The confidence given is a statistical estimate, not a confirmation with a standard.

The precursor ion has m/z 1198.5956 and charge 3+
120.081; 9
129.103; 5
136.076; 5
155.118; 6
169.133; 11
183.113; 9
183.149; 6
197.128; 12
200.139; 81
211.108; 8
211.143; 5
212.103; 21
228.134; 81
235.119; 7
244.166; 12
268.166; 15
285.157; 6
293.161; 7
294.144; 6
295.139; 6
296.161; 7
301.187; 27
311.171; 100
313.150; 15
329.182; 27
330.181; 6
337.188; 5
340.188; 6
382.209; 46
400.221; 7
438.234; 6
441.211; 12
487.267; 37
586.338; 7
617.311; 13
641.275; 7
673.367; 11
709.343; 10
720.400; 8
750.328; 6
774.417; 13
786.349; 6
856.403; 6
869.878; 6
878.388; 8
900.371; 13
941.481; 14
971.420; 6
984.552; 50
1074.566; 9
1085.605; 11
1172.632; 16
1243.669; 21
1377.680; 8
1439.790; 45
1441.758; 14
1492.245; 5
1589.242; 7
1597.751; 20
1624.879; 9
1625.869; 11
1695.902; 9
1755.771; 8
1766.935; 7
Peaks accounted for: 311.17 b3-H2O, 200.14 a2, 228.13 b2, 984.55 y9, 382.21 b4-H2O, 1439.79 y14, 487.27 y4, 329.18 b3, 301.19 y3, 1243.67 y12, 212.10 internal PN, 1172.63 y11, 268.17 internal APV, 313.15 internal PNT, 774.42 y7, 244.17 y2, 441.21 internal PNTQ, 197.13 internal PV, 169.13 internal PV-CO, 1625.87 y17 isotope, 673.37 y6, 1085.61 y10, 120.08 imm. F, 1624.88 y17, 1695.90 y18, 1074.57 y22(2+), 1377.68 y27(2+), 211.11 b2-NH3, 720.40 y14(2+), 1766.94 y19, 400.22 b4, 586.34 y5, 235.12 internal PH, 285.16 y5-NH3(2+), 183.15 internal PI-CO, 295.14 internal PNT-H2O, 1492.25 y29(2+), 211.14 internal PI, 337.19 y6(2+), 129.10 y1-H2O
Proposed peptides:
  NLTAPNTQSQEDFPHFAAGGAPVASTPITSVWGPK (confidence 0.99)
Calculated monoisotopic mass: 3592.7587 Da
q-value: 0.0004
Organism: Drosophila melanogaster
Precursor neutral mass: 3592.765 Da

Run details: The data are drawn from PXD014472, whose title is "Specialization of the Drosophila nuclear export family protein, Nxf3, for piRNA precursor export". The sample was prepared from Drosophila melanogaster. The study asks how piRNA precursors from dual-strand clusters in Drosophila ovaries are exported from the nucleus, and identifies Bootlegger and Nxf3 as required factors. Nxf3 was immunoprecipitated from wild-type ovaries and its co-purifying proteins were identified by mass spectrometry. Ovaries from about 100 w1118 flies lysed in RIPA buffer, Nxf3 immunoprecipitated with an antibody on protein A/G magnetic beads, trypsin-digested on beads, analysed on a Q Exactive HF and searched with SequestHT in Proteome Discoverer 2.2. Conditions of this sample: strain: w1118; material: ovary; genotype: wild type (control); time: 3-5 days old; treatment: Nxf3 immunoprecipitation; extract: anti-Nxf3 immunoprecipitate, on-bead trypsin digest. Proteins were cut into peptides with trypsin. Precursors were fragmented using HCD; instrument: Q Exactive HF.